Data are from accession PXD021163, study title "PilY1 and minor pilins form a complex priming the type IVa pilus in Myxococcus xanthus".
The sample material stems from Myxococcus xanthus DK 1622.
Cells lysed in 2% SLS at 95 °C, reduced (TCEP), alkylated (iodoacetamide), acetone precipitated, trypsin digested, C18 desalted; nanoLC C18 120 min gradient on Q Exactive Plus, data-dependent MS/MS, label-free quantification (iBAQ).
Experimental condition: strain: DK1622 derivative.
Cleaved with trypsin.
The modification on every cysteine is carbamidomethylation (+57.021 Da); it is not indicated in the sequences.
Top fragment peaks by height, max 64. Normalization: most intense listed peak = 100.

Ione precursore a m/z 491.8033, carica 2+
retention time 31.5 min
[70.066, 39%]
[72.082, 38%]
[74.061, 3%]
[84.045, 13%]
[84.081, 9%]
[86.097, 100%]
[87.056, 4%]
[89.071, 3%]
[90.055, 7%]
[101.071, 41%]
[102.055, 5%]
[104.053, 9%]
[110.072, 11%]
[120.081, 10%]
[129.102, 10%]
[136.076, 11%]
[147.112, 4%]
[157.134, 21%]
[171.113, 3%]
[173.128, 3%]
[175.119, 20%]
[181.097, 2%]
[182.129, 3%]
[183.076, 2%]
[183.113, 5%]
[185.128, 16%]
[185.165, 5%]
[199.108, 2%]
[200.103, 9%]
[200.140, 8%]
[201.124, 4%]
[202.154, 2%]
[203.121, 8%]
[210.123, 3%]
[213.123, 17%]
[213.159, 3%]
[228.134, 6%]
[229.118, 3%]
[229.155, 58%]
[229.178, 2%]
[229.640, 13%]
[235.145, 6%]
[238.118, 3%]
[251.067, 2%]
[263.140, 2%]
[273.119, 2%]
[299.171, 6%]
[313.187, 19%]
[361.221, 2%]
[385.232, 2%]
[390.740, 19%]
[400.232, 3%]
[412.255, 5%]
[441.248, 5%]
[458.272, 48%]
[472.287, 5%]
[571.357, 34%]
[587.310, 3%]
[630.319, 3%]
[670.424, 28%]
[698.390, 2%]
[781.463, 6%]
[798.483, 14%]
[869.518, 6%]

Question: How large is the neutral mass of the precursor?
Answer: Neutral mass = 2 × (m/z − 1.00728) = 981.592 Da.

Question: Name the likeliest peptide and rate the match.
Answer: LAQVLPSVR
Posterior probability: 0.99

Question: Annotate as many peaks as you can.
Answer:
immonium L/I: 86.097
y4: 458.272
immonium Q: 101.071
immonium P: 70.066
immonium V: 72.082
y5: 571.357
y6: 670.424
a2: 157.134
y1: 175.119
b3: 313.187
y7-H2O++: 390.740
b2: 185.128
y7: 798.483
immonium Q-NH3: 84.045
y4++: 229.640
internal-AQ: 200.103
internal-QV-CO: 200.140
y7-NH3: 781.463
internal-AQV: 299.171
y8: 869.518
internal-QV: 228.134
y4-NH3: 441.248
b4: 412.255
internal-VL-CO: 185.165
internal-VL: 213.159
y3: 361.221

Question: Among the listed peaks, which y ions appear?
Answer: y1, y3, y4, y5, y6, y7 and y8.

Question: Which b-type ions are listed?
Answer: b2, b3 and b4.

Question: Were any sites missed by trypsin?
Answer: Zero missed sites.

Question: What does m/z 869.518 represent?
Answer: The ion observed at m/z 869.518 is y8. It represents the last 8 residues (AQVLPSVR), charge 1+.